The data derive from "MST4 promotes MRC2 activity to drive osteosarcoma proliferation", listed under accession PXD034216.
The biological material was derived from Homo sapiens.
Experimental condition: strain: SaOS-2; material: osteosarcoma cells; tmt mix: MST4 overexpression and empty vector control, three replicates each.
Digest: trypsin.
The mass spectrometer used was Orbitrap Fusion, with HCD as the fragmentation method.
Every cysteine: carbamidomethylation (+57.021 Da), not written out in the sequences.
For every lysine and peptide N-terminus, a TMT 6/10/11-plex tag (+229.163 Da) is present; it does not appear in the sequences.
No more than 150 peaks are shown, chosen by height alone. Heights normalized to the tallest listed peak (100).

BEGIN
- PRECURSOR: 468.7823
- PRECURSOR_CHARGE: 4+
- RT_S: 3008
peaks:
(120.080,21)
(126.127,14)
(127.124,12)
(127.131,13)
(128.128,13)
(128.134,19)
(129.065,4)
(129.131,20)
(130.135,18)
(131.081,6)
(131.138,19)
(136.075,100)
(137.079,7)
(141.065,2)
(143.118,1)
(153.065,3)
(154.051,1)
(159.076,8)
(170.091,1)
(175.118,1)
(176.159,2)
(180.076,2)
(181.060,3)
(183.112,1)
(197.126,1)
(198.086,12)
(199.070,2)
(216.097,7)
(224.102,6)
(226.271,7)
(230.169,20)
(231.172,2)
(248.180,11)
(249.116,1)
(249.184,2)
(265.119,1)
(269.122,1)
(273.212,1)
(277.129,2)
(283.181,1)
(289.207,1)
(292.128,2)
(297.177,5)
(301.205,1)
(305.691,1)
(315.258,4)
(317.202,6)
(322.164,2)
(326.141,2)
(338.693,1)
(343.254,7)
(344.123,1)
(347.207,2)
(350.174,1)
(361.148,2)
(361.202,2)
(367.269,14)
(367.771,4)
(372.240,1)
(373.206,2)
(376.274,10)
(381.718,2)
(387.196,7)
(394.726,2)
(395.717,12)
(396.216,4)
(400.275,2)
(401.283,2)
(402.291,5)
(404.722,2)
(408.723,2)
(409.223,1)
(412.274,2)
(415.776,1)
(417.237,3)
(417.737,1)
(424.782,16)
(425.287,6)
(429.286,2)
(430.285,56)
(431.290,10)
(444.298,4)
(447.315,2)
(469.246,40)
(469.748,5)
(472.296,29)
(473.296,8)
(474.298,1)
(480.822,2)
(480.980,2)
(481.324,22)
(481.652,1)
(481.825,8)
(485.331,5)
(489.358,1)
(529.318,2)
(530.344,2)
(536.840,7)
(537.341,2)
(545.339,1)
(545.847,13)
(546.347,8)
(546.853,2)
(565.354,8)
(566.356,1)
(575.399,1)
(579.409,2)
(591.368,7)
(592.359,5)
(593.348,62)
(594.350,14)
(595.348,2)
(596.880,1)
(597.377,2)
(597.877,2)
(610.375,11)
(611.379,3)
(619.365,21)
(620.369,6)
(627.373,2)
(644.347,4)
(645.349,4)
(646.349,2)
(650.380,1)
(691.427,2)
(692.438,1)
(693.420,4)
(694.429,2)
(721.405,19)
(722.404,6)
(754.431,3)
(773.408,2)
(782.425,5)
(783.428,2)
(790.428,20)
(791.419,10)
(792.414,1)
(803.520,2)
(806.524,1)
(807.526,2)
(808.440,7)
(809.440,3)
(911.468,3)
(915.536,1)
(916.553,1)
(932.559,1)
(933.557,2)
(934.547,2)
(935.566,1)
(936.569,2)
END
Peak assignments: 136.08 is imm. Y, 472.30 is b2, 481.32 is y4++, 120.08 is imm. F, 619.37 is b3, 129.13 is reporter, 230.17 is cleaved tag, 131.14 is reporter, 128.13 is reporter, 130.14 is reporter, 424.78 is y3++, 367.27 is y2++, 126.13 is reporter, 128.13 is reporter, 545.85 is y5++, 127.13 is reporter, 127.12 is reporter, 376.27 is y1, 473.30 is b2 M+1, 481.83 is y4++ M+1, 546.35 is y5++ M+1, 137.08 is imm. Y M+1, 536.84 is y5-H2O++, 591.37 is a3, 343.25 is b1, 620.37 is b3 M+1, 425.29 is y3++ M+1, 782.43 is b4, 444.30 is a2, 315.26 is a1, 367.77 is y2++ M+1, 911.47 is b5, 754.43 is a4, 783.43 is b4 M+1, 537.34 is y5-H2O++ M+1, 627.37 is y6++, 231.17 is cleaved tag M+1, 546.85 is y5++ M+2, 474.30 is b2 M+2, 415.78 is y3-H2O++
Best hit: IEFYELDKK
Estimated probability: 99%
Elemental formula: C80[13C]12H145N14[15N]3O23
Share of listed intensity explained: 48%
Bonds covered: 8 of 8
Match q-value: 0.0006
Protein: Phosphomannomutase 2 (PMM2, O15305)
Position in protein: 142-150